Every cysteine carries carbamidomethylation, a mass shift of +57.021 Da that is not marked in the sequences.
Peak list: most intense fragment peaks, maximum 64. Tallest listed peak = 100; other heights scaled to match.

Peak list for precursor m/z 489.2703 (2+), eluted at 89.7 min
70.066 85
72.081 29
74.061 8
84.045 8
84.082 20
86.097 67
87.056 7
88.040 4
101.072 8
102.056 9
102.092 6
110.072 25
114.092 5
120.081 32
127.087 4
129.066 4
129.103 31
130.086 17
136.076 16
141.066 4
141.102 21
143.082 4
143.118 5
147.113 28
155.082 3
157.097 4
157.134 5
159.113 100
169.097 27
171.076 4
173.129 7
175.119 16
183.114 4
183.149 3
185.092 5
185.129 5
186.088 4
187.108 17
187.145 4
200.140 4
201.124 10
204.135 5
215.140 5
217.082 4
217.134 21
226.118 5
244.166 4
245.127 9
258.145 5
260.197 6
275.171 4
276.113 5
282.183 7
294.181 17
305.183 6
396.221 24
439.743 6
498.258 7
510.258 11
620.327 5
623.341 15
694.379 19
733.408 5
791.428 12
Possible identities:
  SVPALSEFK [99%]
Mods: none
Chemical formula: C45H72N10O14
Monoisotopic mass: 976.5229 Da
Mass error: +3.2 ppm
Explained intensity: 71%
Bond coverage: 6 of 8
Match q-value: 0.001
Protein match: Nuclear anchorage protein 1 (anc-1, Q9N4M4)
Precursor neutral mass: 976.526 Da
Peptide ends: one end was not made by the enzyme
Stretches of unproven order: S1-V2, S6-E7
What each peak is:
70.066 85 imm(P)
72.081 29 imm(V)
74.061 8 ?
84.045 8 imm(E-H2O)
84.082 20 imm(K-NH3)
86.097 67 imm(L/I)
87.056 7 ?
88.040 4 ?
101.072 8 ?
102.056 9 imm(E)
102.092 6 ?
110.072 25 ?
114.092 5 ?
120.081 32 imm(F)
127.087 4 ?
129.066 4 ?
129.103 31 y1-H2O
130.086 17 y1-NH3
136.076 16 ?
141.066 4 ?
141.102 21 ?
143.082 4 ?
143.118 5 ?
147.113 28 y1
155.082 3 ?
157.097 4 ?
157.134 5 int. AL-CO
159.113 100 a2
169.097 27 b2-H2O
171.076 4 ?
173.129 7 int. LS-CO
175.119 16 ?
183.114 4 int. LS-H2O
183.149 3 ?
185.092 5 ?
185.129 5 int. AL
186.088 4 ?
187.108 17 b2
187.145 4 ?
200.140 4 ?
201.124 10 int. LS
204.135 5 ?
215.140 5 ?
217.082 4 int. SE
217.134 21 ?
226.118 5 ?
244.166 4 ?
245.127 9 ?
258.145 5 ?
260.197 6 ?
275.171 4 ?
276.113 5 ?
282.183 7 int. PAL
294.181 17 y2
305.183 6 ?
396.221 24 y7^2+
439.743 6 ?
498.258 7 int. PALSE
510.258 11 y4
620.327 5 ?
623.341 15 y5
694.379 19 y6
733.408 5 ?
791.428 12 y7

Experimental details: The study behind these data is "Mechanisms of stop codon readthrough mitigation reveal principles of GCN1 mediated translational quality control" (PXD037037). Species listed for the study: Caenorhabditis elegans and Homo sapiens. Protease used: trypsin. The fragmentation method was HCD, and the measurements were made on Q Exactive HF.